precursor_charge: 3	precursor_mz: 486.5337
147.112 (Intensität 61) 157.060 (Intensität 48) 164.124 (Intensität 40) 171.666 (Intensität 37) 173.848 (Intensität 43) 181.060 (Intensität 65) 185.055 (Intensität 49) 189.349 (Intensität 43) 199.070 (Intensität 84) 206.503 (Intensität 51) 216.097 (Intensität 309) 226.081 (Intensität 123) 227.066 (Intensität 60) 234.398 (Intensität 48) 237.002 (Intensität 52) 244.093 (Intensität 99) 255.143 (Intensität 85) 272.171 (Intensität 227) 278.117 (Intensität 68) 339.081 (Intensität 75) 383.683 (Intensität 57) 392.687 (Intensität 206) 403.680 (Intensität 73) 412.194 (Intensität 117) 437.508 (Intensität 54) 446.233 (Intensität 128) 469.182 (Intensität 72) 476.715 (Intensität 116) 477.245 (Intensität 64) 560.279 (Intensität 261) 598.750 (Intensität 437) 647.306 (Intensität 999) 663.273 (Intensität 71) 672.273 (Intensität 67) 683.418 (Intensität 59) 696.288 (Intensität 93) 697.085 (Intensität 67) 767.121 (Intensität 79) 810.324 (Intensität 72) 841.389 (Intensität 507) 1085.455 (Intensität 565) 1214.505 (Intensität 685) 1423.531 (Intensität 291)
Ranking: {"NEEDEGHSNSSPR": "99%"}
Molecular formula: C55H84N20O27
Calculated monoisotopic mass: 1456.5815 Da
Share of listed intensity explained: 75%
Bond coverage: 9 of 12
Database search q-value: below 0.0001
Organism: Homo sapiens
Residues whose order the peaks leave open: D4-E5, P12-R13
Fragment annotation: 647.31: y6; 1214.51: y11; 1085.46: y10; 841.39: y8; 598.75: y11-H2O 2+; 216.10: a2; 560.28: y5; 272.17: y2; 392.69: y7 2+; 446.23: y4; 226.08: b2-H2O; 412.19: y8-H2O 2+; 476.72: y9-H2O 2+; 244.09: b2; 255.14: y2-NH3; 663.27: y12-H2O 2+; 672.27: y12 2+; 227.07: b2-NH3; 383.68: y7-H2O 2+

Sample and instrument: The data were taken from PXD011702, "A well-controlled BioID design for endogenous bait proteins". Organism(s): Homo sapiens. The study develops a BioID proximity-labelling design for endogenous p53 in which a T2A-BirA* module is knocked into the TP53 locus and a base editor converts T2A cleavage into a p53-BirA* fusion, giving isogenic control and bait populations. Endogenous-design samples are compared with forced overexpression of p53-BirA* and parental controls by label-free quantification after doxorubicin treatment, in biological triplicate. Sample details: strain: HCT116; material: cells; treatment: doxorubicin and biotin; dose: doxorubicin 1 µM; biotin 50 µM; time: 24 h; medium: McCoy's 5A with dialyzed FBS; extract: streptavidin enrichment of biotinylated proteins. The proteins had been digested by trypsin. Instrument of acquisition: Q Exactive. Multiply charged fragments may be listed at their singly charged m/z, since the data were charge-deconvoluted.